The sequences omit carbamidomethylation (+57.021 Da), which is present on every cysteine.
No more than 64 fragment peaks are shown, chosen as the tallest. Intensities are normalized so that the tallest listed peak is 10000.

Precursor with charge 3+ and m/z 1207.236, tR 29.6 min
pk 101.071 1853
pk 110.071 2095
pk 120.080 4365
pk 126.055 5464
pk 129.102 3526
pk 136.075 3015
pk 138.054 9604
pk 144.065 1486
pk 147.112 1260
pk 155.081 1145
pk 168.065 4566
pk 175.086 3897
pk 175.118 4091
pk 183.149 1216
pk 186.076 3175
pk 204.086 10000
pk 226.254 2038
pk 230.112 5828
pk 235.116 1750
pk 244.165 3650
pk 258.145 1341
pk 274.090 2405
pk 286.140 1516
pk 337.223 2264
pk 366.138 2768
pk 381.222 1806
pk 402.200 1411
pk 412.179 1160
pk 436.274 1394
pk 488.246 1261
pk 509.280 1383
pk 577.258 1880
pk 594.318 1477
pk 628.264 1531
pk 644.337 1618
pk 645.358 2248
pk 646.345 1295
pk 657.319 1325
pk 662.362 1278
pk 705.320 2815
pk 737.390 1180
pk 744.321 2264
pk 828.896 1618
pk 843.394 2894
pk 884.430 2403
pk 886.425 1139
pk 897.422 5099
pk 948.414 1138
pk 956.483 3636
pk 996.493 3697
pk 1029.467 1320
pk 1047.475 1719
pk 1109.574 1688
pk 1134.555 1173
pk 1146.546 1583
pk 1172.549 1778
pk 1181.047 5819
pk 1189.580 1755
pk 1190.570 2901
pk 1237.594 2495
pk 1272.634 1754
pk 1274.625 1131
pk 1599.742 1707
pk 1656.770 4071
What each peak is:
147.112: y1
244.165: y2
381.222: y3
509.280: y4
737.390: y6
897.422: y7
996.493: y8
1109.574: y9
1272.634: y10
1599.742: y13
1656.770: y14
828.896: y14++
1181.047: y21++
1237.594: y22++
286.140: b3
948.414: b9
1047.475: b10
1146.546: b11
129.102: y1-H2O
1172.549: y21-NH3++
628.264: b6-H2O
1029.467: b10-H2O
258.145: a3
402.200: internal-SSQV
577.258: internal-PSSSAF
101.071: imm. Q
110.071: imm. H
120.080: imm. F
136.075: imm. Y
Proposed peptides: {"DGLW[Oxidation]SASSQVVLPSSSAFQGPDDYLVCEVQHPK": "favoured, 70%"}
Precursor neutral mass: 3618.686 Da

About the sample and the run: Proteolysis was carried out with trypsin. Instrument for these spectra: Orbitrap Exploris 480.